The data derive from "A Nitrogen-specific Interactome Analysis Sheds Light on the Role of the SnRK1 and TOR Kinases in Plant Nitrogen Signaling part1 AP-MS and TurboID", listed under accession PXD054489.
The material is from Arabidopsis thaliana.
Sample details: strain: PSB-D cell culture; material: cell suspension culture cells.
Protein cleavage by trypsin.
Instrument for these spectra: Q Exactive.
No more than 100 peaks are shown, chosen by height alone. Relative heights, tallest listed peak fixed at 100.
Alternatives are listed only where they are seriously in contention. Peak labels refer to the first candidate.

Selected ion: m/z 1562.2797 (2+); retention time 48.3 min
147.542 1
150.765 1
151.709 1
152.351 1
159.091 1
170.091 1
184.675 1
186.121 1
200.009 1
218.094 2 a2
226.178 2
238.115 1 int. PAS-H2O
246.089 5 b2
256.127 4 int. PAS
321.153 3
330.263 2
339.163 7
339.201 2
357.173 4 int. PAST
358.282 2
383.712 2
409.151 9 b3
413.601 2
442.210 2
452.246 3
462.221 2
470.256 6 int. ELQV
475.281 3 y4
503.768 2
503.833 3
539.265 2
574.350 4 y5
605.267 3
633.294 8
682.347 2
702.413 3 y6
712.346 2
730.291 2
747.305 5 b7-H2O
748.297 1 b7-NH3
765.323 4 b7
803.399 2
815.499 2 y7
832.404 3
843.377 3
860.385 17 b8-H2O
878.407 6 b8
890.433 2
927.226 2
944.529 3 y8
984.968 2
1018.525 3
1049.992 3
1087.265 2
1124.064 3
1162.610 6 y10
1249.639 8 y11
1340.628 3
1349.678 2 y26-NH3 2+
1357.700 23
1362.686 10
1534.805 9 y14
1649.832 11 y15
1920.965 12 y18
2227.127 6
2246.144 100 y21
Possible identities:
  NMYPASTIPDLSAIDTALSSMELQVQSIK - secure, 99%
Modifications: none
Molecular formula: C135H223N33O47S2
Monoisotopic mass: 3122.5516 Da
Precursor mass error: -2.1 ppm
Matched intensity: 64%
Bond coverage: 14 of 28
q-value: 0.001
Observed mass: 3122.545 Da